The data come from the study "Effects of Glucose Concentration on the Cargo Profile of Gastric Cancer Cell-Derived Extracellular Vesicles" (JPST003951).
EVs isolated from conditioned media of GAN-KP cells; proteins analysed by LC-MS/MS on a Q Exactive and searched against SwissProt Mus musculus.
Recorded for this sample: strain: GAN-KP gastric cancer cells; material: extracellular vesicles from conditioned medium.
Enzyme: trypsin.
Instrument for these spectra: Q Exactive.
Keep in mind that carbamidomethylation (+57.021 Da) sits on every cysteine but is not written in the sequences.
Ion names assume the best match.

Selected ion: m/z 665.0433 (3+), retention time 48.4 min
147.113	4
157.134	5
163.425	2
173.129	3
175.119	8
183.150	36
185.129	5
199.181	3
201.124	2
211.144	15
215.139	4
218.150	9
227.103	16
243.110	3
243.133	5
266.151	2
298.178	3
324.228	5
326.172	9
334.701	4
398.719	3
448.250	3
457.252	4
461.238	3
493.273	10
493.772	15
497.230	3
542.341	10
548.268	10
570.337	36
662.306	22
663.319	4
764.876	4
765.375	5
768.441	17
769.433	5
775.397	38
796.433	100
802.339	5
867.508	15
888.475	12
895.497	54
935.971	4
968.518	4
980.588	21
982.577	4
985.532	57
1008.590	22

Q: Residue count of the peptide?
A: Number of residues: 18.

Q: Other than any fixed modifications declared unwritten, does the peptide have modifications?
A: The answer is no.

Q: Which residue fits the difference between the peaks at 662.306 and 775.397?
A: gap=113.091; residue=leucine or isoleucine (L/I); residue mass=113.084

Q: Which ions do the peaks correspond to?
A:
147.113	y(1)
218.150	y(2)
461.238	y(4)
548.268	y(5)
662.306	y(6)
775.397	y(7)
888.475	y(8)
985.532	y(9)
493.273	y(9)++
457.252	b(4)
570.337	b(5)
796.433	b(7)
398.719	b(7)++
895.497	b(8)
448.250	b(8)++
1008.590	b(9)
201.124	y(2)-NH3
968.518	y(9)-NH3
542.341	a(5)
768.441	a(7)
867.508	a(8)
980.588	a(9)
183.150	internal LP-CO
211.144	internal LP
227.103	internal PE
298.178	internal SLP
324.228	internal LPI
326.172	internal PEV

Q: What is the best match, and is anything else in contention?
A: RVNSLPEVLPILNSNEAK - almost certain, 99%

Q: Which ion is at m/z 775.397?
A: The ion at m/z 775.397 is y(7), corresponding to the last 7 residues (LNSNEAK), charge 1+.

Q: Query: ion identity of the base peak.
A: m/z 796.433 is labelled b(7), which refers to the first 7 residues (RVNSLPE), charge 1+.